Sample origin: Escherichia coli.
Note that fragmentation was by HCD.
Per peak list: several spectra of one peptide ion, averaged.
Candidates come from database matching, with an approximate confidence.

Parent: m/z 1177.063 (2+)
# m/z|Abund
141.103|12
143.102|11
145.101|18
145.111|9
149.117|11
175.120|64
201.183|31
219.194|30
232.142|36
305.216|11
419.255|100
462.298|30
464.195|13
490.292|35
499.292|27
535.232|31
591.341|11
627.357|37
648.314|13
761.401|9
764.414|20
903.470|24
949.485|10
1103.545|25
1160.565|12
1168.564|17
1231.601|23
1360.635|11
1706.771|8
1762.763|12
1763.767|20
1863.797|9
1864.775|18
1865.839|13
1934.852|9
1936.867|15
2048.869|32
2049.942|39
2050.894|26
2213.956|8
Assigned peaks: 175.120 -> y1, 305.216 -> whole tag, 419.255 -> b1, 462.298 -> a2, 464.195 -> y3, 490.292 -> b2, 535.232 -> y4, 591.341 -> b3, 648.314 -> y5, 761.401 -> y6, 903.470 -> y8, 1103.545 -> y10, 1168.564 -> p-NH3(2+), 1231.601 -> y11, 1360.635 -> y12, 1762.763 -> y16, 1763.767 -> y16 isotope, 1863.797 -> y17, 1864.775 -> y17 isotope, 1934.852 -> y18, 2049.942 -> b17
Best candidate: (+304.21)-NATGC(+57.02)NAEQAEAALIAC(+57.02)ER
Est. probability: 0.99
Modifications: an iTRAQ 8-plex tag on the N-terminus, carbamidomethylation on C5 and carbamidomethylation on C17
Molecular formula: C87[13C]7H157N30[15N]O35S2
Intensity explained: 59%
Backbone bonds with an ion: 13 of 18
Order not fixed by the main ion series: G4-A7, A10-E11